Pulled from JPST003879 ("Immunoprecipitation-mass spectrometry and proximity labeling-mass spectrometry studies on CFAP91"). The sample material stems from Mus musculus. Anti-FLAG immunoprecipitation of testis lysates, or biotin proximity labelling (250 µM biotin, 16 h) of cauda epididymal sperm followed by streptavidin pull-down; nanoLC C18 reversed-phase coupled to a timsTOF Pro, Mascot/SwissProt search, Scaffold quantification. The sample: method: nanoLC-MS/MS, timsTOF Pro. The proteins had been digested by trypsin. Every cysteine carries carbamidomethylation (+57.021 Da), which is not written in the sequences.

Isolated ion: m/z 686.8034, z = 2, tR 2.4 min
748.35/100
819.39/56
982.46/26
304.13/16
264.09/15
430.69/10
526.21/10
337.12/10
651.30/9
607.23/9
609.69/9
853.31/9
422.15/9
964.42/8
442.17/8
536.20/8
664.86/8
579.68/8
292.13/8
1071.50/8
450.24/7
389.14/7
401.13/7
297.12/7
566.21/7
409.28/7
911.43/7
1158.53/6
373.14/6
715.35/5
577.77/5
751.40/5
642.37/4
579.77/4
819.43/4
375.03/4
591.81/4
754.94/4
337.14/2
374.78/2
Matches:
1. ESSSYAPSNSTSR | 90%
Modifications: none | Elemental formula: C54H85N17O25 | Error: +1.5 ppm | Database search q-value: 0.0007 | Organism: Mus musculus | Observed mass: 1371.592 Da
Assigned peaks:
- y7, 748.35
- y8, 819.39
- y9, 982.46
- y6, 651.30
- b6-18, 607.23
- b5-18, 536.20
- y4, 450.24
- b4-18, 373.14